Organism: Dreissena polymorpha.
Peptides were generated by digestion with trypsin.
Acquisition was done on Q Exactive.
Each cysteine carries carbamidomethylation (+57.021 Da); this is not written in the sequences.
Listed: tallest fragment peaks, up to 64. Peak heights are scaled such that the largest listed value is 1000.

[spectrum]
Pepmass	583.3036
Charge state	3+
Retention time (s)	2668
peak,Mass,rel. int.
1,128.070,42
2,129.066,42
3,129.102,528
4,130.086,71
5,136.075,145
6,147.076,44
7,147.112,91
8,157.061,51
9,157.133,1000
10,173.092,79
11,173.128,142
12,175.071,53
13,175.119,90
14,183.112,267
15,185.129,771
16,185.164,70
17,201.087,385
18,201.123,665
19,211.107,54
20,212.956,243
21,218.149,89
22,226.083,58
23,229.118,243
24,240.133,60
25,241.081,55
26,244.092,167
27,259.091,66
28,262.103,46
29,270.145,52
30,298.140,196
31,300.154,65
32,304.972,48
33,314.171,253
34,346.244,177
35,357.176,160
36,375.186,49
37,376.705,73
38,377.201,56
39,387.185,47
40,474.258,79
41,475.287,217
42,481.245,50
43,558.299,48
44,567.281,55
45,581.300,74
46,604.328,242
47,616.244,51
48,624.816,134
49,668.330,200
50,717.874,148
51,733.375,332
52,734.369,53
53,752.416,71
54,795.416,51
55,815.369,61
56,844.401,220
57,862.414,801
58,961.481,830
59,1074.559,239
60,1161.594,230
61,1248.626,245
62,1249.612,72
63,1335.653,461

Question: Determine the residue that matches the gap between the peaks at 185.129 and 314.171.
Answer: Taking the difference yields 129.042, in agreement with glutamate (E), residue mass 129.043.

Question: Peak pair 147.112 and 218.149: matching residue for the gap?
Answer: Between the peaks lies a gap of 71.037, matching alanine (A), for which the residue mass is 71.037.

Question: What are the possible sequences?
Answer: LAEVSSSLVEEEEKAK [high]

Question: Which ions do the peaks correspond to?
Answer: {"147.112": "y1", "218.149": "y2", "346.244": "y3", "475.287": "y4", "604.328": "y5", "733.375": "y6", "862.414": "y7", "961.481": "y8", "481.245": "y8 2+", "1074.559": "y9", "1161.594": "y10", "581.300": "y10 2+", "1248.626": "y11", "624.816": "y11 2+", "1335.653": "y12", "668.330": "y12 2+", "717.874": "y13 2+", "185.129": "b2", "314.171": "b3", "129.102": "y1-H2O", "130.086": "y1-NH3", "201.123": "y2-NH3", "844.401": "y7-H2O", "157.133": "a2", "147.076": "internal-SS-CO", "157.061": "internal-SS-H2O", "173.092": "internal-AE-CO", "175.071": "internal-SS", "201.087": "internal-AE", "211.107": "internal-EV-H2O", "229.118": "internal-EV", "241.081": "internal-EE-H2O", "244.092": "internal-SSS-H2O", "259.091": "internal-EE", "262.103": "internal-SSS", "300.154": "internal-AEV", "375.186": "internal-SSSL", "387.185": "internal-EEK"}

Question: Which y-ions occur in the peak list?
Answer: y1, y2, y3, y4, y5, y6, y7, y8, y9, y10, y11, y12 and y13.

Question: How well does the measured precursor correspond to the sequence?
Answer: The calculated value is m/z 583.3035, and the resulting error is +0.1 ppm.